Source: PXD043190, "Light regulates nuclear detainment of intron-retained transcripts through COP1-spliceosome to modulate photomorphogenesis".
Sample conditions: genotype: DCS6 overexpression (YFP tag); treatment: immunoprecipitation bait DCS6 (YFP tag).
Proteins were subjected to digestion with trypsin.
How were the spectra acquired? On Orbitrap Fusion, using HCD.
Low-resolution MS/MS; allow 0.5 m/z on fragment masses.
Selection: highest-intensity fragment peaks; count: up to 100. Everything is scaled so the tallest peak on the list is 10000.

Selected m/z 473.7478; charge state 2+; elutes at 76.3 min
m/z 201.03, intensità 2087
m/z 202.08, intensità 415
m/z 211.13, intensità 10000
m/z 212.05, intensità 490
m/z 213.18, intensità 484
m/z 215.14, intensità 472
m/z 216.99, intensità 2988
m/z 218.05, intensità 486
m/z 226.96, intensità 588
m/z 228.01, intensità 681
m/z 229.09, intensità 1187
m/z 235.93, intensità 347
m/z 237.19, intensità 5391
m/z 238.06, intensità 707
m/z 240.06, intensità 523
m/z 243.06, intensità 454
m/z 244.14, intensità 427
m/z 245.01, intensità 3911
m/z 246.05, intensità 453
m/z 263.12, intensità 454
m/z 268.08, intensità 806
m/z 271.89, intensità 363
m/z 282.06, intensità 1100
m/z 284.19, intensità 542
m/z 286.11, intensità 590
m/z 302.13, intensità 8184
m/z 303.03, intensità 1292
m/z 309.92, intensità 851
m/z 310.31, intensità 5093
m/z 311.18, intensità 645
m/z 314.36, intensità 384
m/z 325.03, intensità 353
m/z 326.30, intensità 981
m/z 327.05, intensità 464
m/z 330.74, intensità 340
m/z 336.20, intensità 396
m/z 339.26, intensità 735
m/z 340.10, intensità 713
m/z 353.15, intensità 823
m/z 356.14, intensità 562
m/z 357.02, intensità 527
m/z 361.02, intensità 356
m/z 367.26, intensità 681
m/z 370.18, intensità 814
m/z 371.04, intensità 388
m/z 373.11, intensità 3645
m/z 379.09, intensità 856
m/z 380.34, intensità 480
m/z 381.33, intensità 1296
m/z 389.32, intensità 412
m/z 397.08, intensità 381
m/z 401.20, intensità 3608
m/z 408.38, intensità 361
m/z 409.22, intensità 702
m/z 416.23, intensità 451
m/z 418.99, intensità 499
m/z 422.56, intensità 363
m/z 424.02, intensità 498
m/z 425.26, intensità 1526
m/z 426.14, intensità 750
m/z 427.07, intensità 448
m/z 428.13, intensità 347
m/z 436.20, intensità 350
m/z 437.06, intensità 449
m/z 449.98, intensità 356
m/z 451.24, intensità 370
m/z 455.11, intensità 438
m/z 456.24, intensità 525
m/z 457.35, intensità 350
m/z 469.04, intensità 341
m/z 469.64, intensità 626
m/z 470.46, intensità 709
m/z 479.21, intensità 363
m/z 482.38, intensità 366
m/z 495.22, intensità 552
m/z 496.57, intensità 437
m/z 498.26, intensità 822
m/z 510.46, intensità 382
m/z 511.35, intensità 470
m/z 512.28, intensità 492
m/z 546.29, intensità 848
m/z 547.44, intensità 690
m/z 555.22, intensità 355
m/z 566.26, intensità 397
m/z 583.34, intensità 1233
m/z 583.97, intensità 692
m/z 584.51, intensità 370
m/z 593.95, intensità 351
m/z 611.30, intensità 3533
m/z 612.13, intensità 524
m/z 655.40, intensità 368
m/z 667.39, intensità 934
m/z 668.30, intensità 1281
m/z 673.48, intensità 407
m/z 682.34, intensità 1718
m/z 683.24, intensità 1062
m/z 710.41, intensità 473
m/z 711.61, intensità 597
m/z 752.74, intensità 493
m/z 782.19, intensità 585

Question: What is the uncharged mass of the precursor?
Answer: 945.481 Da, found by subtracting 1.00728 from the m/z and multiplying the difference by 2.

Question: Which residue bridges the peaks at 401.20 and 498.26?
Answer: That is a gap of 97.06, so it matches proline (P) (residue mass 97.05).

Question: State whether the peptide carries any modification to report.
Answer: No modification to report.

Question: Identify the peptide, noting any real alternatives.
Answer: DEGVPLVAF - probable

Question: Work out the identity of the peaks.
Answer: 302.13: b3 | 237.19: y2 | 245.01: b2 | 401.20: b4 | 611.30: b6 | 216.99: a2 | 682.34: a7 | 583.34: a6 | 546.29: y5 | 498.26: b5 | 284.19: b3-H2O | 612.13: b6 13C | 710.41: b7 | 336.20: y3

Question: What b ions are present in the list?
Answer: b2, b3, b4, b5, b6 and b7.

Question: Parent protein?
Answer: Glutamate decarboxylase 1 (GAD1, Q42521), residues 370 to 378; number of other genes with the same peptide: 2.

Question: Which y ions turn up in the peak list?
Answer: y2, y3 and y5.

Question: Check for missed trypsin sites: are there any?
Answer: There are none.